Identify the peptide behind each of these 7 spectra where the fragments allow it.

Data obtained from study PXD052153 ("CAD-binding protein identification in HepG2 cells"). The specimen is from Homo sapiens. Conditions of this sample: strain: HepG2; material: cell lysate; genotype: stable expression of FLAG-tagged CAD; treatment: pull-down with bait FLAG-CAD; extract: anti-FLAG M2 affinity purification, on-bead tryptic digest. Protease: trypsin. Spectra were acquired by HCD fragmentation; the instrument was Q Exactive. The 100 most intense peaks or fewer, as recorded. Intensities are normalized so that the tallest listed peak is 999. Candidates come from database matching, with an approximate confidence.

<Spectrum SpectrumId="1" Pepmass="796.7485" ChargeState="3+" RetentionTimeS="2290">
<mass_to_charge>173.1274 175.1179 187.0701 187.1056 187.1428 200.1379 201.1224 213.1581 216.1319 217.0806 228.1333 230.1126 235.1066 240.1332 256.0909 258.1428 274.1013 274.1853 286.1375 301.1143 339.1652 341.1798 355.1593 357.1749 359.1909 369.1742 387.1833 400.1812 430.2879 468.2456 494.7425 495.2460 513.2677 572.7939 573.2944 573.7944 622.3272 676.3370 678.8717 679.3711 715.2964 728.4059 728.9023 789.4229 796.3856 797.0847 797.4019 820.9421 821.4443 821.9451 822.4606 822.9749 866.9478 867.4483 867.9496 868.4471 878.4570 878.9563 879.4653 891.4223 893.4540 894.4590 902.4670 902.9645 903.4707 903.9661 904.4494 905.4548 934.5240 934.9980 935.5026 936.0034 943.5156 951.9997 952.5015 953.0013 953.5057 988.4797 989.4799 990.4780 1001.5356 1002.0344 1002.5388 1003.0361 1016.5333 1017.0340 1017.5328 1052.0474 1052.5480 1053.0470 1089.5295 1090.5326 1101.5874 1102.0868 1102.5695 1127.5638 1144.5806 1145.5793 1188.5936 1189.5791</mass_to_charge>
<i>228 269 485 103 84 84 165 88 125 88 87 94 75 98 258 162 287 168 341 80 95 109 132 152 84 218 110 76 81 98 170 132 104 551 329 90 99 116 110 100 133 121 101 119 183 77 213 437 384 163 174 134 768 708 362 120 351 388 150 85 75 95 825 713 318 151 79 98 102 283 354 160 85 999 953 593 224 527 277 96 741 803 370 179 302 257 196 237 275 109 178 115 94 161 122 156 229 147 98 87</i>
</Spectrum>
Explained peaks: -
Best hit: not identified

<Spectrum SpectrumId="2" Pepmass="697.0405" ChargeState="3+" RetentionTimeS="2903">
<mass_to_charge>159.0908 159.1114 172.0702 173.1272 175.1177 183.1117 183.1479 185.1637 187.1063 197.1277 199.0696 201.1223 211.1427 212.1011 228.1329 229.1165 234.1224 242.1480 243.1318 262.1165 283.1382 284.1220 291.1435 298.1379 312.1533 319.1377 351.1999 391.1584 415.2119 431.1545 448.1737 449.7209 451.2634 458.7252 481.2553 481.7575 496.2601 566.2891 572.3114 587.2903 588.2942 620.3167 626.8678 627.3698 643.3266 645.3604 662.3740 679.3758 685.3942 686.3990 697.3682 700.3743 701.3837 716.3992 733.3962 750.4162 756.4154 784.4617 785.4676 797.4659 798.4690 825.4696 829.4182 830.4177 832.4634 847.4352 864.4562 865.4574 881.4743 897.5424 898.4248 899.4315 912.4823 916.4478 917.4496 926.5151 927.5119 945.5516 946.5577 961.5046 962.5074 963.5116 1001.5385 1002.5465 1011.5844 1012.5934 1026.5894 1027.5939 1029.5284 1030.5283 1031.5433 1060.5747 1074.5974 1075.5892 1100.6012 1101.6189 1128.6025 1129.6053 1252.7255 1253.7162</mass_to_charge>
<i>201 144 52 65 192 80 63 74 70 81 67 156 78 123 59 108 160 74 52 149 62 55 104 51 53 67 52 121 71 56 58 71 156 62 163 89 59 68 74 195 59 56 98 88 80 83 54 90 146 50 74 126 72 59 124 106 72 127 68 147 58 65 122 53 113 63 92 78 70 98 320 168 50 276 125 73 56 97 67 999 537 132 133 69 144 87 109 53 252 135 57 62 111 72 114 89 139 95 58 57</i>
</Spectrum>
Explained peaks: [(175.12, "y1"), (283.14, "int(PNA)"), (415.21, "b6^2+"), (449.72, "b7-18^2+"), (451.26, "y3"), (458.73, "b7^2+"), (481.26, "y8^2+"), (481.76, "y8^2+ isotope"), (566.29, "y4"), (587.29, "b4"), (588.29, "b4 isotope"), (679.38, "y5"), (700.37, "b5"), (701.38, "b5 isotope"), (750.42, "y6"), (829.42, "b6"), (830.42, "b6 isotope"), (847.44, "y7-17"), (864.46, "y7"), (865.46, "y7 isotope"), (898.42, "b7-18"), (899.43, "b7-18 isotope"), (916.45, "b7"), (917.45, "b7 isotope"), (961.50, "y8"), (962.51, "y8 isotope"), (963.51, "y8 2nd isotope"), (1001.54, "a8"), (1002.55, "a8 isotope"), (1029.53, "b8"), (1030.53, "b8 isotope"), (1060.57, "y9"), (1100.60, "a9"), (1128.60, "b9"), (1129.61, "b9 isotope")]
Best hit: [Carbamidomethyl]-RFPELESLVPNALDYIR
Conf.: weak
Could also be: RFPE[Carbamidomethyl]LESLVPNALDYIR, very weak
Too few site-determining ions to place the modification firmly.

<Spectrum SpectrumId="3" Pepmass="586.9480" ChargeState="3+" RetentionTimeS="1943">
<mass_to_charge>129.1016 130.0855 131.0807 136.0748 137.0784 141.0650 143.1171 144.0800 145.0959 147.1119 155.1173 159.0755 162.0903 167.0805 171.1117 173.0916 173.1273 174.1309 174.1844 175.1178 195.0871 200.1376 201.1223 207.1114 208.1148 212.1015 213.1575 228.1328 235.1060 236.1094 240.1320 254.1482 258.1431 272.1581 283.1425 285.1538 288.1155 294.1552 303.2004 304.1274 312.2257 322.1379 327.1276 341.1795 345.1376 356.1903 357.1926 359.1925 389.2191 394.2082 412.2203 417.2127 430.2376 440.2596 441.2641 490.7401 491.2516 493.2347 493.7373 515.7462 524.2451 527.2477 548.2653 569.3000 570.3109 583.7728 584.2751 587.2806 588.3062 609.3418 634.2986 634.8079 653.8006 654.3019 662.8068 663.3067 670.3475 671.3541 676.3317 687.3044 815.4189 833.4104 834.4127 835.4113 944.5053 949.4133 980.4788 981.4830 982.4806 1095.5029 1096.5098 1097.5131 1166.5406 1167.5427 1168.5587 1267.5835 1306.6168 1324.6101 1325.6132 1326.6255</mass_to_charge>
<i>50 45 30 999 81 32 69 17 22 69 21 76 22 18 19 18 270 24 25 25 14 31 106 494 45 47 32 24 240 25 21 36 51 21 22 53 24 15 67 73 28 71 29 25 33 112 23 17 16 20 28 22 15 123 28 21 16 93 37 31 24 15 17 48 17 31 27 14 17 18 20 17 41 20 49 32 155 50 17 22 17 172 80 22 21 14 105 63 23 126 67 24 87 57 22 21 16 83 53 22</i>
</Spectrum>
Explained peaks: [(129.10, "y1-18"), (130.09, "y1-17"), (131.08, "int(AS-28)"), (136.07, "Imm-Y"), (137.08, "Imm-Y isotope"), (141.07, "int(AS-18)"), (143.12, "int(LG-28)"), (145.10, "int(TA-28)"), (147.11, "y1"), (159.08, "int(AS)"), (171.11, "int(LG)"), (173.09, "int(TA)"), (173.13, "int(SL-28)"), (174.13, "int(SL-28) isotope"), (195.09, "int(HG)"), (201.12, "int(SL)"), (207.11, "a2"), (208.11, "a2 isotope"), (235.11, "b2"), (236.11, "b2 isotope"), (240.13, "int(SLG-18)"), (254.15, "int(ASL-18)"), (258.14, "int(SLG)"), (272.16, "int(ASL)"), (285.15, "y5^2+"), (288.12, "int(TAD)"), (294.16, "int(HGV)"), (303.20, "y3"), (304.13, "b3-18"), (322.14, "b3"), (345.14, "int(GTAD)"), (359.19, "int(SLGT)"), (417.21, "y7^2+"), (440.26, "y4"), (441.26, "y4 isotope"), (490.74, "y8^2+"), (569.30, "y5"), (583.77, "y10^2+"), (584.28, "y10^2+ isotope"), (634.30, "y11^2+"), (653.80, "y12-18^2+"), (654.30, "y12-18^2+ isotope"), (662.81, "y12^2+"), (663.31, "y12^2+ isotope"), (670.35, "y6"), (671.35, "y6 isotope"), (833.41, "y7"), (834.41, "y7 isotope"), (835.41, "y7 2nd isotope"), (980.48, "y8"), (981.48, "y8 isotope"), (982.48, "y8 2nd isotope"), (1095.50, "y9"), (1096.51, "y9 isotope"), (1097.51, "y9 2nd isotope"), (1166.54, "y10"), (1167.54, "y10 isotope"), (1267.58, "y11"), (1324.61, "y12"), (1325.61, "y12 isotope"), (1326.63, "y12 2nd isotope")]
Best hit: YASLGTADFYTEHGVK
Conf.: very strong
Could also be: n/a

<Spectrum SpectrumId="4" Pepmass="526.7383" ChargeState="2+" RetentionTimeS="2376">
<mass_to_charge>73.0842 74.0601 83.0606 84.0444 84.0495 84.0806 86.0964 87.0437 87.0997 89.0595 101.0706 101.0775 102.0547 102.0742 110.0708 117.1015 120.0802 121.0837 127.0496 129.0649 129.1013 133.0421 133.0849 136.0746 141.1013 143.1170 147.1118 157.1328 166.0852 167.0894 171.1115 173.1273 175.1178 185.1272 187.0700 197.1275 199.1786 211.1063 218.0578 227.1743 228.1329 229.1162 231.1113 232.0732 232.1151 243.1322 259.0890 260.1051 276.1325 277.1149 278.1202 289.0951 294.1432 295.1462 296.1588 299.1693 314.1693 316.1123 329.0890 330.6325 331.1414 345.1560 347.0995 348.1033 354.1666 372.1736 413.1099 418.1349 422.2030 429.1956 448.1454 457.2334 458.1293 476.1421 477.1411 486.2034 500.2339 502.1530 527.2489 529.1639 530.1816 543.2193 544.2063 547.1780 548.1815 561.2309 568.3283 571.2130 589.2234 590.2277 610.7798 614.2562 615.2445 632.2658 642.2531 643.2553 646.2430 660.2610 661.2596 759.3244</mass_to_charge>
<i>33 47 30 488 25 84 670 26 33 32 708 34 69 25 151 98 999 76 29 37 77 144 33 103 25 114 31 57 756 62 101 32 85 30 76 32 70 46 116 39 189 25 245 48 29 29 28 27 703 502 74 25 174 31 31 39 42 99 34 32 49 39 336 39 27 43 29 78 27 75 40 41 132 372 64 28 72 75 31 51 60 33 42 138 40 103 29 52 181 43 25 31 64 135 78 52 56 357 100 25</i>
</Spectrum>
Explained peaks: [(84.04, "Imm-E-18"), (86.10, "Imm-L/I"), (87.10, "Imm-L/I isotope"), (101.07, "Imm-Q"), (102.05, "Imm-E"), (102.07, "Imm-Q isotope"), (120.08, "Imm-F"), (121.08, "Imm-F isotope"), (133.04, "a1"), (143.12, "int(AV-28)"), (157.13, "int(IA-28)"), (166.09, "y1"), (167.09, "y1 isotope"), (171.11, "int(AV)"), (185.13, "int(IA)"), (187.07, "int(GE)"), (218.06, "b2"), (228.13, "int(VQ)"), (243.13, "int(EI)"), (259.09, "int(EE)"), (276.13, "y2-18"), (277.11, "y2-17"), (278.12, "y2-17 isotope"), (294.14, "y2"), (295.15, "y2 isotope"), (296.16, "int(EIA-18)"), (299.17, "int(AVQ)"), (314.17, "int(EIA)"), (316.11, "int(GEE)"), (329.09, "b3-18"), (347.10, "b3"), (348.10, "b3 isotope"), (372.17, "int(EEI)"), (429.20, "int(GEEI)"), (448.15, "a4"), (458.13, "b4-18"), (476.14, "b4"), (477.14, "b4 isotope"), (561.23, "a5"), (571.21, "b5-18"), (589.22, "b5"), (590.23, "b5 isotope"), (632.27, "a6"), (642.25, "b6-18"), (643.26, "b6-18 isotope"), (660.26, "b6"), (661.26, "b6 isotope"), (759.32, "b7")]
Best hit: C[Carbamidomethyl]GEEIAVQF
Conf.: very strong
Could also be: n/a

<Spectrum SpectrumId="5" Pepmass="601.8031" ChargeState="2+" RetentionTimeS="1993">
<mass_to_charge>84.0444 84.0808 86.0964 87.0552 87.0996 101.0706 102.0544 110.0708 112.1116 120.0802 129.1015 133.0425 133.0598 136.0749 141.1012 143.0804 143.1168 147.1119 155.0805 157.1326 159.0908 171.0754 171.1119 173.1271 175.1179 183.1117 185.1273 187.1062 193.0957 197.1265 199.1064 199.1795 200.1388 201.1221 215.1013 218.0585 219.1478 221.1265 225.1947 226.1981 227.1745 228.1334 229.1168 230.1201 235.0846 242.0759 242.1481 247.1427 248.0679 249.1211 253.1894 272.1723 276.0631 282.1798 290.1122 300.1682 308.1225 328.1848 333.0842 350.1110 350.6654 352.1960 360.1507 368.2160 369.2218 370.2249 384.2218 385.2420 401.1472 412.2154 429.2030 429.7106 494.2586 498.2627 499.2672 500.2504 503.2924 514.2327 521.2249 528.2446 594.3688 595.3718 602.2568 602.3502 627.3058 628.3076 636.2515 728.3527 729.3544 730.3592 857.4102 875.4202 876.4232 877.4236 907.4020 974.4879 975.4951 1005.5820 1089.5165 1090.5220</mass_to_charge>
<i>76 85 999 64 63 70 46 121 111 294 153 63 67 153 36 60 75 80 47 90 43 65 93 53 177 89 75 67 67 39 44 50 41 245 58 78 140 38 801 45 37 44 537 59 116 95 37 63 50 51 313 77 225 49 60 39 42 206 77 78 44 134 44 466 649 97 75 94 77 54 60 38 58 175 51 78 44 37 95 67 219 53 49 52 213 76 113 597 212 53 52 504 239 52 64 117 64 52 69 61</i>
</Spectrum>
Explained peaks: [(84.04, "Imm-E-18"), (86.10, "Imm-L/I"), (87.10, "Imm-L/I isotope"), (102.05, "Imm-E"), (120.08, "Imm-F"), (175.12, "y1"), (187.11, "int(DV-28)"), (201.12, "a2"), (215.10, "int(DV)"), (219.15, "int(VF-28)"), (221.13, "int(FT-28)"), (229.12, "b2"), (230.12, "b2 isotope"), (247.14, "int(VF)"), (249.12, "int(FT)"), (272.17, "y2"), (328.18, "b3"), (352.20, "y3-17"), (369.22, "y3"), (370.22, "y3 isotope"), (498.26, "y4"), (499.27, "y4 isotope"), (627.31, "y5"), (628.31, "y5 isotope"), (728.35, "y6"), (729.35, "y6 isotope"), (730.36, "y6 2nd isotope"), (857.41, "y7-18"), (875.42, "y7"), (876.42, "y7 isotope"), (877.42, "y7 2nd isotope"), (974.49, "y8"), (975.50, "y8 isotope"), (1089.52, "y9"), (1090.52, "y9 isotope")]
Best hit: LDVFTEEPPR
Conf.: very strong
Could also be: n/a

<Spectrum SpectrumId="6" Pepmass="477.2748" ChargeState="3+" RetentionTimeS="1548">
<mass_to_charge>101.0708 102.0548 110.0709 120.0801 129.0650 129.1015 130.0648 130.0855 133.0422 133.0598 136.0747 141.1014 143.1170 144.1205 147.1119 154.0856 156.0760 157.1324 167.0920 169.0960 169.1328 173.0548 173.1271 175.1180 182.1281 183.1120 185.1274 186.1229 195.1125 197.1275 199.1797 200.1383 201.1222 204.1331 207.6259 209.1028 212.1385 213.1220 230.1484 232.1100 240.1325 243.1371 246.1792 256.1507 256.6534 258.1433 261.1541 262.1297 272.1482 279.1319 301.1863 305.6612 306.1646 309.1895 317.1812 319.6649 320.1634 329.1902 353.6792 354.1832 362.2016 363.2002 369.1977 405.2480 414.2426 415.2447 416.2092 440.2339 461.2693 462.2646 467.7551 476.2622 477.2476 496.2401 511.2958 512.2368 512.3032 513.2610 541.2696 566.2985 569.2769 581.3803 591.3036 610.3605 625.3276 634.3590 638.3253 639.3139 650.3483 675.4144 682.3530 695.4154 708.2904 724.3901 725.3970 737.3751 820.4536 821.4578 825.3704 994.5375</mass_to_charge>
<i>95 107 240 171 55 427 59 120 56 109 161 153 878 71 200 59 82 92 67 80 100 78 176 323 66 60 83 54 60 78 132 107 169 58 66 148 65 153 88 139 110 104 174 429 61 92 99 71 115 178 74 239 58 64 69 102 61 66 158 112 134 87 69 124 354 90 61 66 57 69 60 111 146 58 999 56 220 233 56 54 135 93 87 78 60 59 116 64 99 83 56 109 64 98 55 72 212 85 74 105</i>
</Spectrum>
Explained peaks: [(175.12, "y1"), (207.63, "y4^2+"), (240.13, "int(PAA)"), (256.15, "y5^2+"), (256.65, "y5^2+ isotope"), (305.66, "b5^2+"), (306.16, "b5^2+ isotope"), (405.25, "int(PPPL)"), (414.24, "y4"), (415.24, "y4 isotope"), (416.21, "b3"), (496.24, "b4-17"), (511.30, "y5"), (512.30, "y5 isotope"), (513.26, "b4"), (610.36, "y6"), (820.45, "b7"), (821.46, "b7 isotope")]
Best hit: KE[Carbamidomethyl]TPPPLVPPAAR
Conf.: very weak
Could also be: K[Carbamidomethyl]ETPPPLVPPAAR, very weak
Too few site-determining ions to place the modification firmly.

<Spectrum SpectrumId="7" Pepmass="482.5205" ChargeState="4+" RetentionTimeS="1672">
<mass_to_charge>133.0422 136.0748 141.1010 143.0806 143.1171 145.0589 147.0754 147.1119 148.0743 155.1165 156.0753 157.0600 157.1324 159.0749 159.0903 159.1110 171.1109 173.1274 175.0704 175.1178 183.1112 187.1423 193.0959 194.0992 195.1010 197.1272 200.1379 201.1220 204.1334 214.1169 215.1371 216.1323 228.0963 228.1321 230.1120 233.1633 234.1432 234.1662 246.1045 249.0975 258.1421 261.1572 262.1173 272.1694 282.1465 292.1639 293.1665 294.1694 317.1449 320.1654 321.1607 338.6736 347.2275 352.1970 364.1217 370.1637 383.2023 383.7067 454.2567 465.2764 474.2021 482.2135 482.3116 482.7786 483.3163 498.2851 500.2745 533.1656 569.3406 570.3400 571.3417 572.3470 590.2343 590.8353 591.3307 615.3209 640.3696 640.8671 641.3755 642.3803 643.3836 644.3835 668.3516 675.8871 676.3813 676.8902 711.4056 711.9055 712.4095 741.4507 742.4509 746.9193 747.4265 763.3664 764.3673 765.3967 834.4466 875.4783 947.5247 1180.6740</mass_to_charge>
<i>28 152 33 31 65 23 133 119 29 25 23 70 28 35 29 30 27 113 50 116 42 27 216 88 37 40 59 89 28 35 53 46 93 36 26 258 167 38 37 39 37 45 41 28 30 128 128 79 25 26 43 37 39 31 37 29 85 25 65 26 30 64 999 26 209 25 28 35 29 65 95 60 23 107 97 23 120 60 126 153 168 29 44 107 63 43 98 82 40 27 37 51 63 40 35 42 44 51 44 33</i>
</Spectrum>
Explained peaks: [(147.11, "y1"), (214.12, "int(AAA)"), (215.14, "y4-17^2+"), (216.13, "y2-18"), (230.11, "int(SAA)"), (233.16, "a2"), (234.14, "y2"), (234.17, "a2 isotope"), (258.14, "int(AVS)"), (261.16, "b2"), (317.14, "int(SSAA)"), (347.23, "y3"), (498.29, "y14^3+"), (590.84, "y10^2+"), (640.37, "y11^2+"), (640.87, "y11^2+ isotope"), (675.89, "y12^2+"), (711.41, "y13^2+"), (711.91, "y13^2+ isotope"), (712.41, "y13^2+ 2nd isotope"), (746.92, "y14^2+"), (747.43, "y14^2+ isotope"), (947.52, "y8-18")]
Best hit: FLSSAAAVSKEH[Carbamidomethyl]PVVISK
Conf.: weak
Could also be: FLSSAAAVSKE[Carbamidomethyl]HPVVISK, very weak
Too few site-determining ions to place the modification firmly.